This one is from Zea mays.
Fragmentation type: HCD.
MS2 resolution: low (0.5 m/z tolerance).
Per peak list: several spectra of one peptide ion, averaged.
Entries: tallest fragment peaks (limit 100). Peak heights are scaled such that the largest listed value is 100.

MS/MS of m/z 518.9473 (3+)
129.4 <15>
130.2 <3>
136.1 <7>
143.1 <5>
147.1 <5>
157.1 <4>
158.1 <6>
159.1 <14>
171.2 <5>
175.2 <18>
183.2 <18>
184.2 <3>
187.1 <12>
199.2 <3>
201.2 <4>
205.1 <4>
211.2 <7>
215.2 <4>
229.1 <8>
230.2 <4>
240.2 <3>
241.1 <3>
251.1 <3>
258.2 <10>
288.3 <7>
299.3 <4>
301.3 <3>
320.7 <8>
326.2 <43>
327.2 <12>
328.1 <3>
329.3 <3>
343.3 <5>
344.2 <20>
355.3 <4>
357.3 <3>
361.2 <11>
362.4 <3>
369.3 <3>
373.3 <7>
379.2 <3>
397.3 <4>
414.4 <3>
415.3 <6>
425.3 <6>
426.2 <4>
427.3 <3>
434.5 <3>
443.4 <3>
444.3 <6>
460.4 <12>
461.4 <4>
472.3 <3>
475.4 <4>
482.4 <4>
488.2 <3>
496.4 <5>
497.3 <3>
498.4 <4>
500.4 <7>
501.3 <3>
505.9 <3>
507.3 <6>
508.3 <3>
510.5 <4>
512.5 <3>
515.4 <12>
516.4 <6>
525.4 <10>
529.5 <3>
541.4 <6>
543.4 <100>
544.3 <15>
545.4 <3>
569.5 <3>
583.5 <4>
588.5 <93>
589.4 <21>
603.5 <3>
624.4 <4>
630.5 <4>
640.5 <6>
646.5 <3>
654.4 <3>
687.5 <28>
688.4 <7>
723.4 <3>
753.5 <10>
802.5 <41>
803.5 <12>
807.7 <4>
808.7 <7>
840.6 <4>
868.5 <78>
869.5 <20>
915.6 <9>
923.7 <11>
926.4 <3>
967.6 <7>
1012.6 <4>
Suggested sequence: KEDAVPLDVAGVWR (almost certain)
PTMs: none | Bonds covered: 11 of 13
Fragment assignments: immonium W (159.1), y1 (175.2), b3++ (187.1), b2-H2O (240.2), b2-NH3 (241.1), b2 (258.2), b6++ (320.7), y2-H2O (343.3), y2-NH3 or y6++ (344.2), y2 (361.2), y2 isotope (362.4), b3 (373.3), b4 (444.3), y3 (460.4), y3 isotope (461.4), y4-NH3 (500.4), y4-NH3 isotope (501.3), a5 (515.4), b5-H2O (525.4), b5 (543.4), b5 isotope (544.3), y5 (588.5), y5 isotope (589.4), b6 (640.5), y6 (687.5), y6 isotope (688.4), b7 (753.5), y7 (802.5), y7 isotope (803.5), b8 (868.5), b8 isotope (869.5), y8 (915.6), b9 (967.6), y9 (1012.6)